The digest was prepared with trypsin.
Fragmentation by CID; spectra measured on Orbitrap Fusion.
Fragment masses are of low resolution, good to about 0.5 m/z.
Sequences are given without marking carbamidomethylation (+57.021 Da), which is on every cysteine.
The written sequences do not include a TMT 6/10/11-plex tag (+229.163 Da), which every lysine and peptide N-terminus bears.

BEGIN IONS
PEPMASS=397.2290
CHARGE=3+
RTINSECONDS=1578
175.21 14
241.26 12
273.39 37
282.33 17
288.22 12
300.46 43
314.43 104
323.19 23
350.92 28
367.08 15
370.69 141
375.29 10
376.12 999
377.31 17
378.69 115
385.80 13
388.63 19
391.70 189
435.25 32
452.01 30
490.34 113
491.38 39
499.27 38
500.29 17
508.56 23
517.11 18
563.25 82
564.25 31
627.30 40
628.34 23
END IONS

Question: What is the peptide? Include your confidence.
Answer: FLHQM[Oxidation]IR
Assignment confidence: almost certain, 99%

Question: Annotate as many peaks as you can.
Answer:
mz,ion
314.43,b3++
350.92,y5++
378.69,b4++
435.25,y3
452.01,b5++
490.34,b2
491.38,b2 isotope
499.27,b6-H2O++
508.56,b6++
563.25,y4
564.25,y4 isotope
627.30,b3

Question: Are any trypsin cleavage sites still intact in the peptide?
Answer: The peptide contains none.

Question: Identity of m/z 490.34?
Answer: The m/z 490.34 peak is b2, meaning the first 2 residues (FL), charge 1+.